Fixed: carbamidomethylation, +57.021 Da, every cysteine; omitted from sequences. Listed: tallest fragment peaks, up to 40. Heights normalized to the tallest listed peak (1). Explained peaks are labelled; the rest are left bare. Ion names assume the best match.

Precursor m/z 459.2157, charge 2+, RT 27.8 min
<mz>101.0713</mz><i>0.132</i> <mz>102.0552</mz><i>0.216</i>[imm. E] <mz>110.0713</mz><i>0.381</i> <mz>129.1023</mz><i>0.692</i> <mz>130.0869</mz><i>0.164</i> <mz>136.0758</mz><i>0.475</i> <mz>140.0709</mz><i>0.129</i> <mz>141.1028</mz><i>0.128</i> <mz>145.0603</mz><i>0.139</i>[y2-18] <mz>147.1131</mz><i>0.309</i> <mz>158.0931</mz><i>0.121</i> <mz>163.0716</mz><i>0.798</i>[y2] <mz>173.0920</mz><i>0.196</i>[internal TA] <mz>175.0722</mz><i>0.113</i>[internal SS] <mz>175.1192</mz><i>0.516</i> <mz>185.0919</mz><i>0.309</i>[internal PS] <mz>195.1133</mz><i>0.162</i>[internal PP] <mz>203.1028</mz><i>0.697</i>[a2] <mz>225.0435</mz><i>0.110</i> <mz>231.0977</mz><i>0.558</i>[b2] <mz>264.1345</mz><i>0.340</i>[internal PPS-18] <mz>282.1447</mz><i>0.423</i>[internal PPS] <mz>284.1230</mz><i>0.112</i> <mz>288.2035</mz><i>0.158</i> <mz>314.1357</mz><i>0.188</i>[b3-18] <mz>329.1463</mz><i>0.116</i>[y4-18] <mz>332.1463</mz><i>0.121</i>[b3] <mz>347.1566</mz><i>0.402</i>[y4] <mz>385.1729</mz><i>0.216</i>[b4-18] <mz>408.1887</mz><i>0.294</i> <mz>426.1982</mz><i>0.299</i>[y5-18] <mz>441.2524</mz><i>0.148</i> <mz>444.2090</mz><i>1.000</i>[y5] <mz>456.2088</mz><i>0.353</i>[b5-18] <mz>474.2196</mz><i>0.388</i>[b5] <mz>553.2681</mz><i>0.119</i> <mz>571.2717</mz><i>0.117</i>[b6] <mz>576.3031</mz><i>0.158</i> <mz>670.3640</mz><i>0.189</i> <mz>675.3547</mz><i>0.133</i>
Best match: TETAAPPSSG (confident)
Formula: C37H60N10O17 | Theoretical neutral mass: 916.4138 Da | Bonds covered: 5 of 9 | Protein match: Stathmin (692907, A0A8R2C7C4) | Taxon: Bombyx mori

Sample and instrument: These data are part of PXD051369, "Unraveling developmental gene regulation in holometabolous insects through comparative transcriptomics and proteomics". The sample was prepared from Bombyx mori. Digestion of the proteins employed trypsin. Spectra were recorded on Orbitrap Exploris 480 using HCD fragmentation.